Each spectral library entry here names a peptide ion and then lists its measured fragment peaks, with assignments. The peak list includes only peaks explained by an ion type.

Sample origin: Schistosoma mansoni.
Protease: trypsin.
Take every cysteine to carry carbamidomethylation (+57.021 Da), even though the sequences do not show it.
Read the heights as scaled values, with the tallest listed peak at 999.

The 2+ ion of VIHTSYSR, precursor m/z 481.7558
750.35 [566] (y6)
732.34 [614] (y6-H2O)
613.29 [540] (y5)
595.28 [39] (y5-H2O)
512.25 [215] (y4)
494.23 [14] (y4-H2O)
425.21 [32] (y3)
408.19 [25] (y3-NH3)
350.22 [68] (b3)
332.21 [37] (b3-H2O)
262.15 [20] (y2)
251.15 [80] (int(IH))
251.10 [17] (int(SY))
245.12 [71] (y2-NH3)
239.11 [119] (int(HT))
223.15 [22] (int(IH-CO))
223.11 [18] (int(SY-CO))
221.10 [21] (int(HT-H2O))
213.16 [19] (b2)
211.12 [27] (int(HT-CO))
185.16 [238] (a2)
175.12 [134] (y1)
136.08 [81] (immonium Y)
112.09 [36] (immonium R-NH3)
110.07 [999] (immonium H)
86.10 [435] (immonium L/I)
74.06 [15] (immonium T)
72.08 [216] (immonium V)
Conf.: very high

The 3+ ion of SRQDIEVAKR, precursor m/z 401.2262
729.35 [335] (b6)
701.36 [55] (a6)
602.36 [355] (y5)
600.31 [290] (b5)
584.35 [127] (y5-H2O)
487.23 [999] (b4)
473.32 [409] (y4)
470.20 [18] (b4-NH3)
374.25 [446] (y3)
372.20 [56] (b3)
357.23 [45] (y3-NH3)
303.21 [70] (y2)
286.19 [20] (y2-NH3)
244.14 [24] (b2)
227.11 [19] (b2-NH3)
200.14 [21] (int(AK))
175.12 [246] (y1)
157.11 [11] (y1-H2O)
102.06 [185] (immonium E)
101.07 [40] (immonium Q)
86.10 [624] (immonium L/I)
84.08 [213] (immonium K-NH3)
84.04 [151] (immonium E-H2O)
Conf.: very high